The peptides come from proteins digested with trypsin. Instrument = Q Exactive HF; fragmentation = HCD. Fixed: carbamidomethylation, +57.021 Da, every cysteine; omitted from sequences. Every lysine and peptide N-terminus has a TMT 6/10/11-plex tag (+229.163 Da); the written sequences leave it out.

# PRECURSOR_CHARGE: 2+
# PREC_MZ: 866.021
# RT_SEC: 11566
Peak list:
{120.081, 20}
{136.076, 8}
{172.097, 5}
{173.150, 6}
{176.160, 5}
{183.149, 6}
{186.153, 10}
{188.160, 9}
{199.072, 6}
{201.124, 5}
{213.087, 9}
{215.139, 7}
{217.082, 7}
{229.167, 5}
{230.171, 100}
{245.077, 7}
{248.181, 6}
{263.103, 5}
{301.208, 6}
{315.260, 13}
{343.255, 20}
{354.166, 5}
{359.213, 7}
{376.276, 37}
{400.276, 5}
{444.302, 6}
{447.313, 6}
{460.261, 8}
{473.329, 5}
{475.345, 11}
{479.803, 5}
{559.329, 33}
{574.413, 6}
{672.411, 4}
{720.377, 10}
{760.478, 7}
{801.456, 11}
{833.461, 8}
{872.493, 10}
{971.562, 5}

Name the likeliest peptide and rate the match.
LTDLEAVGEVVK
Confidence: confident

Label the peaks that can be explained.
376.276 y1+, 475.345 y2+, 574.413 y3+, 760.478 y5+, 343.255 b1+, 444.302 b2+, 559.329 b3+, 672.411 b4+, 801.456 b5+, 872.493 b6+, 971.562 b7+, 315.260 a1+, 230.171 whole tag

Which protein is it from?
cystathionine gamma-lyase (EHUX00137_LOCUS20497, A0A7S3WF47), residues 272 to 283; number of other genes with the same peptide: 1.